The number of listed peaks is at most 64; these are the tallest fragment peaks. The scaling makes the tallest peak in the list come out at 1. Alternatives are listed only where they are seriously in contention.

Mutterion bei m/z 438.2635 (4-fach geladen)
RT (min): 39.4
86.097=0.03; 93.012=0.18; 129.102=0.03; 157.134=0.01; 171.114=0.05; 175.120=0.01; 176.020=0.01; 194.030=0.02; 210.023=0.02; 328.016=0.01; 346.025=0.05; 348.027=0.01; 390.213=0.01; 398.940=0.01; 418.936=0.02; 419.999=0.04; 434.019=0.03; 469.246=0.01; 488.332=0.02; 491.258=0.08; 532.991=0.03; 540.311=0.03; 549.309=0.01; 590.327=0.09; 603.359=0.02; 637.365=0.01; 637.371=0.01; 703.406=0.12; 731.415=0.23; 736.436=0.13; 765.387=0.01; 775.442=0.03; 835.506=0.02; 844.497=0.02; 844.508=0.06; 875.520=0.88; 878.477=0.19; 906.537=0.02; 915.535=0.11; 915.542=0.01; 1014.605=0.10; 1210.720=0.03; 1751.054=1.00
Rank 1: IKPNSPVVAIGADGKKR
Match probability: 0.50
Runners-up: VKPNTPVVAIGADGKKR (0.40)
Measured neutral mass: 1749.025 Da
Annotation (first sequence): 86.097 Imm-L/I, 175.120 y1, 488.332 y4, 540.311 b5, 603.359 y5, 637.365 b6, 731.415 y7, 736.436 b7, 835.506 b8, 844.497 y8, 875.520 precursor^2, 906.537 b9, 915.535 y9, 1014.605 y10, 1210.720 y12

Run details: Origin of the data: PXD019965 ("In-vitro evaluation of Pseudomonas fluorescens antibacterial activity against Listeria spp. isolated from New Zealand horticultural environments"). The sample was obtained from Pseudomonas fluorescens. Recorded for this sample: material: cells; medium: BHI broth; time: 24 h growth; extract: whole-cell lysate, tryptic digest. Cleaved with trypsin. Instrument used: TripleTOF 6600.